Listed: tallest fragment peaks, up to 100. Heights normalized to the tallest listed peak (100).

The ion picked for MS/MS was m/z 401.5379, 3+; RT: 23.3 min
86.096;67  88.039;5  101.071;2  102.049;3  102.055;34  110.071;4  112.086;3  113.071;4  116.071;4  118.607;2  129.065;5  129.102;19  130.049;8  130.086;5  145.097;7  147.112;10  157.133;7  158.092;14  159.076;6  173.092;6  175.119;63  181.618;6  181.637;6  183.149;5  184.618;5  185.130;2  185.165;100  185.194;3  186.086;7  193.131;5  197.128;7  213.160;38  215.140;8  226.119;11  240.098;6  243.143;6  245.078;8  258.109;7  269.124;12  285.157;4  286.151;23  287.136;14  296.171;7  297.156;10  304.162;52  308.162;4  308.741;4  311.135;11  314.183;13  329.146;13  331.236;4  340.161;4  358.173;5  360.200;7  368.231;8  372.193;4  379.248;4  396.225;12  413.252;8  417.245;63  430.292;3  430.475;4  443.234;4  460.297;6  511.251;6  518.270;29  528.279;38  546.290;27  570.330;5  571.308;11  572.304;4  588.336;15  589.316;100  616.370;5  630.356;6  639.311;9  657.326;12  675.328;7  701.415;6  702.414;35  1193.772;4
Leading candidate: RELEEEIER
Est. probability: 0.99
Modifications: none
Formula: C49H83N15O20
Calculated monoisotopic mass: 1201.5939 Da
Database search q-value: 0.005
Measured neutral mass: 1201.592 Da
Order not fixed by the main ion series: R1-E2, L3-E4
Peak assignments: immonium L/I = 86.096, immonium E = 102.055, immonium R-NH3 = 112.086, y1-NH3 = 158.092, y1 = 175.119, b2-NH3 = 269.124, b2 = 286.151, y2-NH3 = 287.136, y2 = 304.162, y3 = 417.245, b4-NH3 = 511.251, b4 = 528.279, y4 = 546.290, b5-H2O = 639.311, b5 = 657.326, y5 = 675.328

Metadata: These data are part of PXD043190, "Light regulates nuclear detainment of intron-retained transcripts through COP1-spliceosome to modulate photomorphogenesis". Species: Arabidopsis thaliana. Sample conditions: genotype: DCS3 overexpression (HA tag); treatment: immunoprecipitation bait DCS3 (HA tag). Proteolytic enzyme: trypsin. Spectra from Orbitrap Fusion, fragmentation method HCD.